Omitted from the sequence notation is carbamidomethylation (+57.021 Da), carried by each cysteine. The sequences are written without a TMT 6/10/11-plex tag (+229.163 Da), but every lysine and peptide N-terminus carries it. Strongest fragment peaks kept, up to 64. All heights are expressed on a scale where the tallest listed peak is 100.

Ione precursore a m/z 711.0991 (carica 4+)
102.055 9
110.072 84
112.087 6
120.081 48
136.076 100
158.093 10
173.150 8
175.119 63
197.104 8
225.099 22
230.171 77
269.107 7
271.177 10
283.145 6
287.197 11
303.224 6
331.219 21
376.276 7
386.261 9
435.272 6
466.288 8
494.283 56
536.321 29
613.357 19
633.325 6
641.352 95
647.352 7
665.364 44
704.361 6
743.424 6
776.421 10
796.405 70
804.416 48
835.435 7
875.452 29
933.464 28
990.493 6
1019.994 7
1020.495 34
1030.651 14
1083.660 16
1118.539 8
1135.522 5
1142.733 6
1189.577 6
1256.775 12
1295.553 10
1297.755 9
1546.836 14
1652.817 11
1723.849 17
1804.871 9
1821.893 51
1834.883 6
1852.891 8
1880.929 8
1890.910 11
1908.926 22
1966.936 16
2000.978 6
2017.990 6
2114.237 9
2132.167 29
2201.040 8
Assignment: TYFYANEAKCDSHMETFLR
P(correct): 99%
Runners-up: none
Modified residues: only the fixed ones
Calculated mass: 2840.3668 Da
Mass error: +0.2 ppm
Matched intensity: 87%
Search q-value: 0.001
Source protein: Proline dehydrogenase 1, mitochondrial (PRODH, O43272)
Residues: 199-217
Species: Homo sapiens
Measured neutral mass: 2840.367 Da
Ions assigned: 175.119 (y1+), 435.272 (y3+), 536.321 (y4+), 665.364 (y5+), 796.405 (y6+), 933.464 (y7+), 1020.495 (y8+), 1135.522 (y9+), 1295.553 (y10+), 1652.817 (y11+), 1723.849 (y12+), 1852.891 (y13+), 1966.936 (y14+), 2201.040 (y16+), 331.219 (b1+), 494.283 (b2+), 641.352 (b3+), 804.416 (b4+), 875.452 (b5+), 1118.539 (b7+), 1189.577 (b8+), 1546.836 (b9+), 1821.893 (b11+), 1908.926 (b12+), 158.093 (y1-NH3+), 271.177 (y2-NH3+), 647.352 (y5-H2O+), 1834.883 (y13-H2O+), 1804.871 (b11-NH3+), 1890.910 (b12-H2O+), 303.224 (a1+), 466.288 (a2+), 613.357 (a3+), 776.421 (a4+), 1880.929 (a12+), 197.104 (internal-SH-CO), 225.099 (internal-SH), 269.107 (internal-HM), 633.325 (internal-KCD), 704.361 (internal-AKCD), 102.055 (imm. E), 110.072 (imm. H), 112.087 (imm. R-NH3), 120.081 (imm. F), 136.076 (imm. Y), 230.171 (tag ion)

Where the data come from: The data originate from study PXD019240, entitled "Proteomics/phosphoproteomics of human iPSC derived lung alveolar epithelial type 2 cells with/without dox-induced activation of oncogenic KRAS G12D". organism=Homo sapiens. Sample details: strain: iPSC line with NKX2-1 GFP and SFTPC tdTomato reporters; material: iPSC-derived alveolar epithelial type 2 cells; genotype: doxycycline-inducible KRAS G12D in AAVS1; extract: whole proteome; tmt mix: doxycycline vs vehicle. Cleavage enzyme: trypsin. Spectrometer: Q Exactive HF-X. Multiply charged fragments may be listed at their singly charged m/z, since the data were charge-deconvoluted.